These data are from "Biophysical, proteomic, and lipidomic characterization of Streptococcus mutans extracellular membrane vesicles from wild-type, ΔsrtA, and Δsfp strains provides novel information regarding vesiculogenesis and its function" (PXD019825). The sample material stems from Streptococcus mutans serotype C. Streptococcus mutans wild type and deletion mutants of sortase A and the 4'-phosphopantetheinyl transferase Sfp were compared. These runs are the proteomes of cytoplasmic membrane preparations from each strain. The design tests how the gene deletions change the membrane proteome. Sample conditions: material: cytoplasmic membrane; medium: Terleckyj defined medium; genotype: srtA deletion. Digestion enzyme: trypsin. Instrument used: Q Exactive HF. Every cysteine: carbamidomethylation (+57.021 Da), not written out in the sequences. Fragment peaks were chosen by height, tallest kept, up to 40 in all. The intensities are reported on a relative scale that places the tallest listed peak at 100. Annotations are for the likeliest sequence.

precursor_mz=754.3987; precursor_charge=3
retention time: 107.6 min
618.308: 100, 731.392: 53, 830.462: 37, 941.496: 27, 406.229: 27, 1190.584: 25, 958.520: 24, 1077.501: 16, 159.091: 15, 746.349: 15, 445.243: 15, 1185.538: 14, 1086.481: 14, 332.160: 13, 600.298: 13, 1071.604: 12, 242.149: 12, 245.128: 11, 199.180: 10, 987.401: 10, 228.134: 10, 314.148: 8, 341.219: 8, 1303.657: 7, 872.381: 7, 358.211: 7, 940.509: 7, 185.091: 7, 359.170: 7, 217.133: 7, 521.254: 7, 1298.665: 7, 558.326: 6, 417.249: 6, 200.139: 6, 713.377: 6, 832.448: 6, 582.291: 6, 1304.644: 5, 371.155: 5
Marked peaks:
y4: 406.229
y5: 521.254
y6: 618.308
y7: 731.392
y8: 830.462
y9: 958.520
y10: 1071.604
b7: 746.349
b10: 1077.501
b11: 1190.584
b12: 1303.657
y6-H2O: 600.298
y7-H2O: 713.377
y9-H2O: 940.509
y9-NH3: 941.496
b4-NH3: 371.155
PS internal: 185.091
QV-CO internal: 200.139
QV internal: 228.134
IQ internal: 242.149
PSF-H2O internal: 314.148
PSF internal: 332.160
IQV internal: 341.219
TWA internal: 359.170
PSFL internal: 445.243
PSFLI internal: 558.326
Imm-W: 159.091
Peptide call: GKN[Deamidated]STWAPSFLIQVLPDGTTK
ID confidence: 0.80
Other contenders: none of these - 0.20
Observed mass: 2260.174 Da